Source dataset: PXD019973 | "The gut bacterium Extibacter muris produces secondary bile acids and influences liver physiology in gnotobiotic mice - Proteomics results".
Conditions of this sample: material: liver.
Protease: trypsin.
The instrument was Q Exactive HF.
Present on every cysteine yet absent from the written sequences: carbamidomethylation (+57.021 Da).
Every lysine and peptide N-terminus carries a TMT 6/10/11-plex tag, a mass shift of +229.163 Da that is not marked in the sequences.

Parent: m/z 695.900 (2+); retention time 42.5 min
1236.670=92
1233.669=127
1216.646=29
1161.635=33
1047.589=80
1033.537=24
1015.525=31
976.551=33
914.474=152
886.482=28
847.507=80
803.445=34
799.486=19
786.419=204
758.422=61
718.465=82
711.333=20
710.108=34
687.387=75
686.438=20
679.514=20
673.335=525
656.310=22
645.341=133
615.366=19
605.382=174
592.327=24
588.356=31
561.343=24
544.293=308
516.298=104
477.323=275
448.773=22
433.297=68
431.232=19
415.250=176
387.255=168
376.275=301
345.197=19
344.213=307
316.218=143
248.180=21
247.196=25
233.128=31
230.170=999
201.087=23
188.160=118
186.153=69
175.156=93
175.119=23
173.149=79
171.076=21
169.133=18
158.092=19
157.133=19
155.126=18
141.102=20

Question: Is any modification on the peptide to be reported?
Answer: Negative.

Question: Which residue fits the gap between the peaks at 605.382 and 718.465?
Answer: Delta = 113.083; match: leucine or isoleucine (L/I) (residue mass 113.084).

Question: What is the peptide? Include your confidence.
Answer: NAEELQTK
Confidence: 99%

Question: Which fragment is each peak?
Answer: 230.170 [tag ion], 673.335 [b_4], 544.293 [b_3], 344.213 [b_1], 376.275 [y_1], 477.323 [y_2], 786.419 [b_5], 415.250 [b_2], 605.382 [y_3], 387.255 [a_2], 914.474 [b_6], 316.218 [a_1], 645.341 [a_4], 516.298 [a_3], 718.465 [y_4], 847.507 [y_5], 1047.589 [y_7], 687.387 [p-NH3²⁺], 758.422 [a_5], 976.551 [y_6], 1015.525 [b_7], 588.356 [y_3-NH3], 886.482 [a_6], 201.087 [internal AE], 656.310 [b_4-NH3]

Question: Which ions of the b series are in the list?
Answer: b1, b2, b3, b4, b5, b6 and b7.

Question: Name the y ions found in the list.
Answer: y1, y2, y3, y4, y5, y6 and y7.